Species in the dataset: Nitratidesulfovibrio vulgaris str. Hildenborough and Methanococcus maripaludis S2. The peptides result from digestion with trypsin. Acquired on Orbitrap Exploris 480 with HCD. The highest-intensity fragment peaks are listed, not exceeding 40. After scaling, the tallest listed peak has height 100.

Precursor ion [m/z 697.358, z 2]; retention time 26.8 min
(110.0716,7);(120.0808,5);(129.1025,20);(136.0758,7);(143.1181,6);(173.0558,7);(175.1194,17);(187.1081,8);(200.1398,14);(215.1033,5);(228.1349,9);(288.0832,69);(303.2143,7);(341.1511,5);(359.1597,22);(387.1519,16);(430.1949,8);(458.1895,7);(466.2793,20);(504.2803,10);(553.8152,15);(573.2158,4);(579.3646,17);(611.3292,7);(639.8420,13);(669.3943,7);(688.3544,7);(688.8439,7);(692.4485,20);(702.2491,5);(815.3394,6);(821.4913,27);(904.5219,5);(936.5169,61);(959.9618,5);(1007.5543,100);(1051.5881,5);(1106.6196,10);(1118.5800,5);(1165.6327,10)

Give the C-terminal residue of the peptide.
Arginine, symbol R.

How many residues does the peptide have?
12 residues long.

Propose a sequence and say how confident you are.
DGDVADELIYKR (very strong, 99%)

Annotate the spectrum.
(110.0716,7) none;(120.0808,5) none;(129.1025,20) none;(136.0758,7) Y immonium;(143.1181,6) none;(173.0558,7) b2;(175.1194,17) y1;(187.1081,8) DV-CO internal;(200.1398,14) none;(215.1033,5) DV internal;(228.1349,9) none;(288.0832,69) b3;(303.2143,7) y2;(341.1511,5) none;(359.1597,22) a4;(387.1519,16) b4;(430.1949,8) a5;(458.1895,7) b5;(466.2793,20) y3;(504.2803,10) y8^2;(553.8152,15) y9^2;(573.2158,4) b6;(579.3646,17) y4;(611.3292,7) y10^2;(639.8420,13) y11^2;(669.3943,7) none;(688.3544,7) parent-H2O^2;(688.8439,7) parent-NH3^2;(692.4485,20) y5;(702.2491,5) none;(815.3394,6) b8;(821.4913,27) y6;(904.5219,5) none;(936.5169,61) y7;(959.9618,5) none;(1007.5543,100) y8;(1051.5881,5) none;(1106.6196,10) y9;(1118.5800,5) none;(1165.6327,10) none

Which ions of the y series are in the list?
y1, y2, y3, y4, y5, y6, y7, y8, y9, y10 and y11.

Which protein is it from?
Uncharacterized protein (HNP94_000511, A0A2L1CCF0, Methanococcus maripaludis), residues 192 to 203.